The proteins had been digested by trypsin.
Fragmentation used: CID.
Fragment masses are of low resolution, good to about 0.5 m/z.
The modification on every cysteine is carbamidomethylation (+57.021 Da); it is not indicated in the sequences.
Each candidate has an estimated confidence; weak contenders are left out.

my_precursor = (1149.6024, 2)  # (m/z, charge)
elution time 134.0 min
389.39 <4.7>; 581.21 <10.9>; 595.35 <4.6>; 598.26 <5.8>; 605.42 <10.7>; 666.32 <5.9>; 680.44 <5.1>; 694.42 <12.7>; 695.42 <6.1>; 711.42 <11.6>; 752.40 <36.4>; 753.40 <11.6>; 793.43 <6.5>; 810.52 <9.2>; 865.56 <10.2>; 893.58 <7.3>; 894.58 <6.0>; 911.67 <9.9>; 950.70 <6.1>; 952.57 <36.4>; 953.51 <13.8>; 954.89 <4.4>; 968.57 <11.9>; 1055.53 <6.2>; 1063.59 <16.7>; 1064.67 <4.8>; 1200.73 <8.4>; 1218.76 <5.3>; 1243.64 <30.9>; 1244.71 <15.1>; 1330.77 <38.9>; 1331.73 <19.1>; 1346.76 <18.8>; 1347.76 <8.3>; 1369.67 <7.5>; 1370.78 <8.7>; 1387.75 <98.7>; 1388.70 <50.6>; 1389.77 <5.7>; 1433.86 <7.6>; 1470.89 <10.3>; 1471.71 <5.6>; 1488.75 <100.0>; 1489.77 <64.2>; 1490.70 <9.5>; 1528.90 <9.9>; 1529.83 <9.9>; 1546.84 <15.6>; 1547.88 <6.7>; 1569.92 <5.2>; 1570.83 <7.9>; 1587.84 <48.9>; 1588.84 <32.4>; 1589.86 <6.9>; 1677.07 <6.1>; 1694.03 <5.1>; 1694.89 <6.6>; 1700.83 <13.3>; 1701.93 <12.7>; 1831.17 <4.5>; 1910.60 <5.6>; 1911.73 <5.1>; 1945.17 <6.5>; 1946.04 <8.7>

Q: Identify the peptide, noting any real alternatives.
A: ALAVNEIVTGSYQSLFTDLEK
ID confidence: 0.99

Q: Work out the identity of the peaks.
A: y_3 (389.39) | b_6-NH3 (581.21) | b_6 (598.26) | y_5 (605.42) | y_11++ (666.32) | b_7-NH3 (694.42) | b_7-NH3 isotope (695.42) | b_7 (711.42) | y_6 (752.40) | y_6 isotope (753.40) | b_8-NH3 (793.43) | b_8 (810.52) | y_7 (865.56) | b_9-H2O (893.58) | b_9 (911.67) | b_10-H2O (950.70) | y_8 (952.57) | y_8 isotope (953.51) | b_10 (968.57) | b_11 (1055.53) | y_9-NH3 (1063.59) | y_9-NH3 isotope (1064.67) | b_12-H2O (1200.73) | b_12 (1218.76) | y_10 (1243.64) | y_10 isotope (1244.71) | y_11 (1330.77) | y_11 isotope (1331.73) | b_13 (1346.76) | b_13 isotope (1347.76) | y_12-H2O (1369.67) | y_12 (1387.75) | y_12 isotope (1388.70) | b_14 (1433.86) | y_13 (1488.75) | y_13 isotope (1489.77) | b_15-H2O (1528.90) | b_15 (1546.84) | b_15 isotope (1547.88) | y_14-H2O (1569.92) | y_14-NH3 (1570.83) | y_14 (1587.84) | y_14 isotope (1588.84) | b_16 (1694.03) | b_16 isotope (1694.89) | y_15 (1700.83) | y_15 isotope (1701.93)

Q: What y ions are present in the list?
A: y3, y5, y6, y7, y8, y10, y11, y12, y13, y14 and y15.

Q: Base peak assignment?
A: For m/z 1488.75, the assignment is y_13: the last 13 residues (TGSYQSLFTDLEK), charge 1+.

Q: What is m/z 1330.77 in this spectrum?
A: Ion: y_11. m/z: 1330.77. Corresponds to the last 11 residues (SYQSLFTDLEK), charge 1+.

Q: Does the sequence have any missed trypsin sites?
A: Missed sites: 0.